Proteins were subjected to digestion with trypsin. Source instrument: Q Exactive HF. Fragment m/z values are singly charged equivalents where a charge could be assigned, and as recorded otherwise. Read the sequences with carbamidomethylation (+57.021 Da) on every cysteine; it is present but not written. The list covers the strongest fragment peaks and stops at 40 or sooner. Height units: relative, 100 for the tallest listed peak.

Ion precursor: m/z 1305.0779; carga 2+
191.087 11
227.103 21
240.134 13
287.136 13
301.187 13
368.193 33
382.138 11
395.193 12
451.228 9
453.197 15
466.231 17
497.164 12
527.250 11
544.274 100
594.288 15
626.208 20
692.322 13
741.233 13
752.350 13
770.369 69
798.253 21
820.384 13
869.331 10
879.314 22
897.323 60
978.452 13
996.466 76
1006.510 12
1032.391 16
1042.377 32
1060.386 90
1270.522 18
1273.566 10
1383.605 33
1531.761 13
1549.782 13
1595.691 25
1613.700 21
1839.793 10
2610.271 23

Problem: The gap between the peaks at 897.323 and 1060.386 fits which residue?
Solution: A difference of 163.063 is observed; it matches tyrosine (Y), residue mass 163.063.

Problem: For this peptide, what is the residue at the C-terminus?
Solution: G, glycine.

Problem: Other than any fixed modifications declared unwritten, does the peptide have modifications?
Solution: Yes. On the peptide: deamidation on N6.

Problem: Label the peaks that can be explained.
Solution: 544.274 [y6], 770.369 [y8 +PE], 996.466 [y10 +PE], 1549.782 [y15], 382.138 [b3 +EDH], 497.164 [b4 +D], 626.208 [b5 +E], 741.233 [b6 +N[+0.9840]], 798.253 [b7 +G], 897.323 [b8 +V], 1060.386 [b9 +Y], 1270.522 [b11 +PL], 1383.605 [b12 +L], 1613.700 [b14 +TE], 1839.793 [b16 +PE], 287.136 [y3-H2O], 527.250 [y6-NH3], 978.452 [y10-H2O], 1531.761 [y15-H2O], 879.314 [b8-H2O], 1042.377 [b9-H2O], 1595.691 [b14-H2O], 869.331 [a8], 1032.391 [a9], 227.103 [int(EP)], 240.134 [int(PAA)], 368.193 [int(PAAQ)], 395.193 [int(PEPA)], 453.197 [int(EPEP)], 466.231 [int(PEPAA)], 594.288 [int(PEPAAQ)]

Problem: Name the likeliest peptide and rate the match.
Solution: EDHDEN[+0.9840]GVYPLLTEPEPEPAAQTG (prob. 0.99)

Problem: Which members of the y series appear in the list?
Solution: y6, y8, y10 and y15.

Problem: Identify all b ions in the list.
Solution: b3, b4, b5, b6, b7, b8, b9, b11, b12, b14 and b16.